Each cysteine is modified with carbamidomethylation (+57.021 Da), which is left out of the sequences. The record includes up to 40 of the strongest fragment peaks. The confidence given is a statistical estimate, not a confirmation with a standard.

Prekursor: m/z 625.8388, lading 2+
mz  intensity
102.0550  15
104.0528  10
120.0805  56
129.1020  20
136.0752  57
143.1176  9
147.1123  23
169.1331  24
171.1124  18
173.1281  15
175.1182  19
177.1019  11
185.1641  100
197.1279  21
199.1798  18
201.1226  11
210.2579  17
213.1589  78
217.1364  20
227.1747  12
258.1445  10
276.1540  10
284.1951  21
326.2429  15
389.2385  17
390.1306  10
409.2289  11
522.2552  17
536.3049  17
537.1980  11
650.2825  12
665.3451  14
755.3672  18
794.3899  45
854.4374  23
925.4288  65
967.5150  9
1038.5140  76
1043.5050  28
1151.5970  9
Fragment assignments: 185.1641 -> a2 | 213.1589 -> b2 | 1038.5140 -> y8 | 925.4288 -> y7 | 120.0805 -> imm(F) | 794.3899 -> y6 | 147.1123 -> y1 | 129.1020 -> y1-H2O | 199.1798 -> int. LL-CO | 536.3049 -> y4 | 389.2385 -> y3 | 326.2429 -> b3 | 102.0550 -> imm(E) | 665.3451 -> y5 | 227.1747 -> int. LL | 537.1980 -> int. MEEF | 390.1306 -> int. MEE | 258.1445 -> y2-H2O | 276.1540 -> y2 | 104.0528 -> imm(M) | 1151.5970 -> y9
Candidate sequences:
  VLLMEEFLEK (very high)
Molecular formula: C58H95N11O17S
Calculated mass: 1249.6628 Da
Precursor mass error: +0.2 ppm
Intensity explained: 64%
Bonds covered: 9 of 9
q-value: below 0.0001
Observed mass: 1249.663 Da
Residues the ladder does not order: none

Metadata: Source species: Actinia fragacea. Sample conditions: material: nematocysts; extract: SDT buffer protein extract, trypsin digest. Enzyme: trypsin. MS instrument: Q Exactive HF.